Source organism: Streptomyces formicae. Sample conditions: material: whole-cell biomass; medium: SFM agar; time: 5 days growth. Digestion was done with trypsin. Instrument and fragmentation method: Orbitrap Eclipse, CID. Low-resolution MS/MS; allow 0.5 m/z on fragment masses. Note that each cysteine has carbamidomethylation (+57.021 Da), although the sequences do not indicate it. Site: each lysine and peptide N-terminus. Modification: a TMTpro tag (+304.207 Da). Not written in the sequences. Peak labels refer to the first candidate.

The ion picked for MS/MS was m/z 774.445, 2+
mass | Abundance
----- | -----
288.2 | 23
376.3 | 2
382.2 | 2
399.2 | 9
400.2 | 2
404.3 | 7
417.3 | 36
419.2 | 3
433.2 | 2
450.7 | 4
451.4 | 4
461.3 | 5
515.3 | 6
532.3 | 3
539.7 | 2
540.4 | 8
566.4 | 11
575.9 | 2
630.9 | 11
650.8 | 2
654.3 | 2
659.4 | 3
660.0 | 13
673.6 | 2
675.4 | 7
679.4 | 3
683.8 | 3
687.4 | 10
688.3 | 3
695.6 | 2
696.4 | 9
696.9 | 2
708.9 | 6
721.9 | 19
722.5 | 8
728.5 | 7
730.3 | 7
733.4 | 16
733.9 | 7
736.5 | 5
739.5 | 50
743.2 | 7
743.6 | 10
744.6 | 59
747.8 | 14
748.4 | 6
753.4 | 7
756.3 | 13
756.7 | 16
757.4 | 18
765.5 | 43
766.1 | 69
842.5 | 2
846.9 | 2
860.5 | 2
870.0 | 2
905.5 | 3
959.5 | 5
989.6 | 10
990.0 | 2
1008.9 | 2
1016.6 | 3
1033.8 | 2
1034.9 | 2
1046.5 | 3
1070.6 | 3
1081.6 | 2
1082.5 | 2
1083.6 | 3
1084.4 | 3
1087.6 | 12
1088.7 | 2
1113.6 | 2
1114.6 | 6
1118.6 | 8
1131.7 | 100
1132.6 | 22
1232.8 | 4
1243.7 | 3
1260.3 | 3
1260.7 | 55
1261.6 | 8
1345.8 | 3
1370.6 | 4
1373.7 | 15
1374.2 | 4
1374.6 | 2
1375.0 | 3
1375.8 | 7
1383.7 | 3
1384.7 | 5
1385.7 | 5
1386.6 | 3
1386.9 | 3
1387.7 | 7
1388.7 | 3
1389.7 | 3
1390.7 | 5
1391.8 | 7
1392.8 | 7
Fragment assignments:
288.2,y2
417.3,y3
532.3,y4
860.5,y8
959.5,y9
1087.6,y10
461.3,b1
1016.6,b7
1131.7,b8
566.4,b8²⁺
1260.7,b9
630.9,b9²⁺
1373.7,b10
687.4,b10²⁺
399.2,y3-H2O
515.3,y4-NH3
842.5,y8-H2O
1070.6,y10-NH3
728.5,b4-NH3
1113.6,b8-H2O
1114.6,b8-NH3
1243.7,b9-NH3
1345.8,a10
765.5,prec-H2O²⁺
1088.7,y10+i
1132.6,b8+i
1261.6,b9+i
Rank 1: RQVGSLADELR
Estimated probability: 99%
Calculated mass: 1546.8752 Da; Explained intensity: 42%; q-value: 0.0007; Source protein: Acetoacetyl-CoA synthetase (KY5_1122c, A0A291Q302); Position in protein: 132-142; Neutral mass: 1546.875 Da; Order not fixed by the main ion series: G4-A7